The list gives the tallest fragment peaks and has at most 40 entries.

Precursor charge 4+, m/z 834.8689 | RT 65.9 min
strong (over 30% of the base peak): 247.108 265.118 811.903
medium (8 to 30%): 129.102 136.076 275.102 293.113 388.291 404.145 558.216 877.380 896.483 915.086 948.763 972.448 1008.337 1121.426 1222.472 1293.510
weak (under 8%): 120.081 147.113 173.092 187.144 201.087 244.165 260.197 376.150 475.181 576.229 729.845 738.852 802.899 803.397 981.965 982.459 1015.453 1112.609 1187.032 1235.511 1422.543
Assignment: EYEATLEEC(cam)C(cam)AKDDPH(cam)AC(cam)YSTVFDKLK 30%
Observed mass: 3335.446 Da
Interpreted peaks:
120.081 immonium F
129.102 y1-H2O
136.076 immonium Y
147.113 y1
173.092 internal AT
201.087 internal EA
260.197 y2
265.118 a2
275.102 b2-H2O
293.113 b2
388.291 y3
404.145 b3-H2O
475.181 b4-H2O
576.229 b5-H2O
802.899 y13-H2O++
803.397 y13-NH3++
811.903 y13++
877.380 y21+++
948.763 y23+++
981.965 y16-H2O++
982.459 y16-NH3++
1015.453 y25+++

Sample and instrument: Material from Homo sapiens was analysed. Conditions of this sample: strain: LN308 glioblastoma cell line; material: conditioned medium (secretome); medium: serum-free DMEM; extract: ethanol-precipitated proteins, tryptic digest. Digestion: trypsin. Spectra were acquired by HCD fragmentation; the instrument was Q Exactive.